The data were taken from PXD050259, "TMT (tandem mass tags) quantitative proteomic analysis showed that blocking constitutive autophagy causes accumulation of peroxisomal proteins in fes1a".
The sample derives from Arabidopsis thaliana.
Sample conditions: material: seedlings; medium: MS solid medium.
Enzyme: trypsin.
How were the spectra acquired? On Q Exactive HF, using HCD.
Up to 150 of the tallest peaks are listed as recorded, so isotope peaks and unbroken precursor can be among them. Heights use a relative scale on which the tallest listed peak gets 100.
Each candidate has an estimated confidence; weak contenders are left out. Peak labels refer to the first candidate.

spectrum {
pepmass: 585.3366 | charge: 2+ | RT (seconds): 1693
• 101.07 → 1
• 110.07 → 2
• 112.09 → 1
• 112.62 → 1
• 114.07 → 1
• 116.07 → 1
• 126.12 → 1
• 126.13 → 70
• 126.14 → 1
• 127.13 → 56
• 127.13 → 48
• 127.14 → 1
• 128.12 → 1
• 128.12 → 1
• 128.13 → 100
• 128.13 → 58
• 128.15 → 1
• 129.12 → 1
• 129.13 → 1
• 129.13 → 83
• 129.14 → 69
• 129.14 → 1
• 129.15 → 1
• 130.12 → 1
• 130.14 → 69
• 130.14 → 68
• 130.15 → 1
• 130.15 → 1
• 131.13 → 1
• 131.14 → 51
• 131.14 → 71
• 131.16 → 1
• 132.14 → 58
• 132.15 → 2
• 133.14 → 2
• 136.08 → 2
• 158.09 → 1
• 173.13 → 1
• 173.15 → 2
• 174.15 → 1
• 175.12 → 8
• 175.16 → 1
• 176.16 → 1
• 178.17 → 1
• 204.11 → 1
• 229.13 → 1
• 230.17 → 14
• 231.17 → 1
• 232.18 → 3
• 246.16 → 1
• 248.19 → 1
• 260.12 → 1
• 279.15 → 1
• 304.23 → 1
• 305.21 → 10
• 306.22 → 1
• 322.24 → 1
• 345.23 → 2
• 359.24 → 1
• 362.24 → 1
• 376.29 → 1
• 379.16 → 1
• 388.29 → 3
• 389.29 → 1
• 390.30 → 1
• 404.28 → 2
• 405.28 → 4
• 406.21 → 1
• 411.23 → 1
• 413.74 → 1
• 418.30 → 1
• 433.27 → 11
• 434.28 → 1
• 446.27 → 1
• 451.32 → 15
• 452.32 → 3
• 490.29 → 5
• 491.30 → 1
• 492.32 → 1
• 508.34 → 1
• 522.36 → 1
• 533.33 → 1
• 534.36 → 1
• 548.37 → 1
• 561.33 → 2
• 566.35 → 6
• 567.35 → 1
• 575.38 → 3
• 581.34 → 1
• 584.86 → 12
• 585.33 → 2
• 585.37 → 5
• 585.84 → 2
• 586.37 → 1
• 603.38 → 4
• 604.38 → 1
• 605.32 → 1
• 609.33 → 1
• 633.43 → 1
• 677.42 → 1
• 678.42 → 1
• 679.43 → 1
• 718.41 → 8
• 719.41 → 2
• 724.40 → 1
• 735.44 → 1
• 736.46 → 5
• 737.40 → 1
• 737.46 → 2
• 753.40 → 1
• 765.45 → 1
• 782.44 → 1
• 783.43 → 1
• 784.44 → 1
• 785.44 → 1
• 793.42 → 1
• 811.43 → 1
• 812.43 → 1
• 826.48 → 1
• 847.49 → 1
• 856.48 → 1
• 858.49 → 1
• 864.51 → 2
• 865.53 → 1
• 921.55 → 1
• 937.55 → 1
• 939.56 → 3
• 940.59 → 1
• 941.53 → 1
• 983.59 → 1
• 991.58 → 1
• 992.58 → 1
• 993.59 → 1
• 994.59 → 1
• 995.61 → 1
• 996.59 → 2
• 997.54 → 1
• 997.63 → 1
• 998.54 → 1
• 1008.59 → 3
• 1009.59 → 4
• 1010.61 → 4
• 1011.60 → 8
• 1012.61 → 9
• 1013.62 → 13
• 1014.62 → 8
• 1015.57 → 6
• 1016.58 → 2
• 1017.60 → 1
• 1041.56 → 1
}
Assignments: 175.12 y1, 246.16 y2, 359.24 y3, 446.27 y4, 609.33 y5, 737.40 y6, 433.27 b1, 561.33 b2, 724.40 b3, 811.43 b4, 158.09 y1-NH3, 229.13 y2-NH3, 793.42 b4-H2O, 405.28 a1, 783.43 a4, 101.07 Imm-Q, 112.09 Imm-R-NH3, 136.08 Imm-Y, 305.21 cleaved tag, 126.12 reporter ion, 126.13 reporter ion, 127.13 reporter ion, 127.13 reporter ion, 128.13 reporter ion, 128.13 reporter ion, 129.13 reporter ion, 129.13 reporter ion, 129.14 reporter ion, 129.14 reporter ion, 130.14 reporter ion, 130.14 reporter ion, 130.15 reporter ion, 131.13 reporter ion, 131.14 reporter ion, 131.14 reporter ion, 132.14 reporter ion, 132.15 reporter ion, 133.14 reporter ion, 306.22 cleaved tag+i, 434.28 b1+i, 784.44 a4+i, 785.44 a4+2i, 812.43 b4+i
Peptide candidates:
* [TMTpro]-QQYSLAR - confident
Calculated monoisotopic mass: 1168.6525 Da; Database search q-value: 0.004; Observed mass: 1168.659 Da; Stretches of unproven order: none